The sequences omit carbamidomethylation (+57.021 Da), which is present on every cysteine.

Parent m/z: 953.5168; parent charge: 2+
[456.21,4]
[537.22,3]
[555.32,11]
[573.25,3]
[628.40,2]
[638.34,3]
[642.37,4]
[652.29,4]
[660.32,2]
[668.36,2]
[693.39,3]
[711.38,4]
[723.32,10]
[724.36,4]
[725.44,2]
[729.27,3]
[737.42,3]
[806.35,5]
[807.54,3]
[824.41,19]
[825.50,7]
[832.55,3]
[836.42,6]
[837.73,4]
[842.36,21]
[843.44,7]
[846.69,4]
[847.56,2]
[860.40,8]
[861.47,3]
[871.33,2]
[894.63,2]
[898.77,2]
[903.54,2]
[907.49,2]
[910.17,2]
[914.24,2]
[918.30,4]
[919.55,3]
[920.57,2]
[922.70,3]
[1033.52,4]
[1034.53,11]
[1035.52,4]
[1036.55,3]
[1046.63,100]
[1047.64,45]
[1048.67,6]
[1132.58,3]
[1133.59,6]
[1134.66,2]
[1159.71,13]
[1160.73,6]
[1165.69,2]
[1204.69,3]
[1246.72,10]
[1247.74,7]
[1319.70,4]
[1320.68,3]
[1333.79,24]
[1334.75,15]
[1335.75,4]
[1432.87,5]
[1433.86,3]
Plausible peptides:
- DVTGTVSSIPLIASSIMSK (0.99)
Formula: C82H144N20O29S; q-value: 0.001; Protein: Pyrimidine-nucleoside phosphorylase (deoA, Q601A4); Position in protein: 169-187; Residues whose order the peaks leave open: D1-T5, P10-L11, S14-K19
Peak labels: 456.21 = b(5)-H2O, 555.32 = b(6)-H2O, 573.25 = b(6), 642.37 = b(7)-H2O, 652.29 = y(6), 660.32 = b(7), 723.32 = y(7), 724.36 = y(7) 13C, 729.27 = b(8)-H2O, 836.42 = y(8), 842.36 = b(9)-H2O, 843.44 = b(9)-H2O 13C, 860.40 = b(9), 861.47 = b(9) 13C, 1046.63 = y(10), 1047.64 = y(10) 13C, 1159.71 = y(11), 1160.73 = y(11) 13C, 1165.69 = b(12)-H2O, 1246.72 = y(12), 1247.74 = y(12) 13C, 1333.79 = y(13), 1334.75 = y(13) 13C, 1432.87 = y(14), 1433.86 = y(14) 13C

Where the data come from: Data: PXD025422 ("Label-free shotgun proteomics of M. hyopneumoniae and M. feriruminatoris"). Species listed for the study: Mesomycoplasma hyopneumoniae 232 and Mycoplasma feriruminatoris. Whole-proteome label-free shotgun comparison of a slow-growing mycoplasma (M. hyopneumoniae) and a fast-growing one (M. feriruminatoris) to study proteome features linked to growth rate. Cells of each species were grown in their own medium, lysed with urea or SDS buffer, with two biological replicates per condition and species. Sample conditions: strain: 232; material: cells; medium: Hayflick medium without glucose with 0.5% sodium pyruvate; time: 48 h growth. Proteins were digested with trypsin. Setup: LTQ Orbitrap Velos, CID. MS2 resolution: low (0.5 m/z tolerance).